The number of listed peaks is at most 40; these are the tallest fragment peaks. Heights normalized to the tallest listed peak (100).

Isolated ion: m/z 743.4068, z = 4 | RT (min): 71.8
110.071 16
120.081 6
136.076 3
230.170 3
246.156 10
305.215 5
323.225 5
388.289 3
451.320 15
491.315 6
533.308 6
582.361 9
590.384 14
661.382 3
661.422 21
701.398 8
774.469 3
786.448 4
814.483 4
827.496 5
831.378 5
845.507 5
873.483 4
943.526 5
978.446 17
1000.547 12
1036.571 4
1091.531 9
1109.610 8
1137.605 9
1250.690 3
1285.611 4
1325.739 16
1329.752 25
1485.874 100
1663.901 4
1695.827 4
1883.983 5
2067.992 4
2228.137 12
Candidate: [TMTpro]-SVVAPSLEGYK[TMTpro]NDESGFMK[TMTpro], 0.99
PTMs: a TMTpro tag on the N-terminus, a TMTpro tag on K11 and a TMTpro tag on K19 | Chemical formula: C114[13C]21H215N25[15N]6O40S | Share of listed intensity explained: 26% | Protein: Pro-MCH (Pmch, P14200) | Species: Rattus norvegicus
Peak labels:
  451.320 y1
  582.361 y2
  786.448 y4
  873.483 y5
  1663.901 y9
  1883.983 y11
  491.315 b2
  590.384 b3
  661.422 b4
  845.507 b6
  827.496 b6-H2O
  120.081 immonium F
  136.076 immonium Y
  305.215 cleaved tag

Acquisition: The sample derives from Rattus norvegicus. Experimental condition: material: hippocampus; time: aged (70 weeks old at start); tmt mix: ethanol gavage and water gavage rats; fraction: 6. The protease used was trypsin. The instrument in this experiment was Q Exactive HF.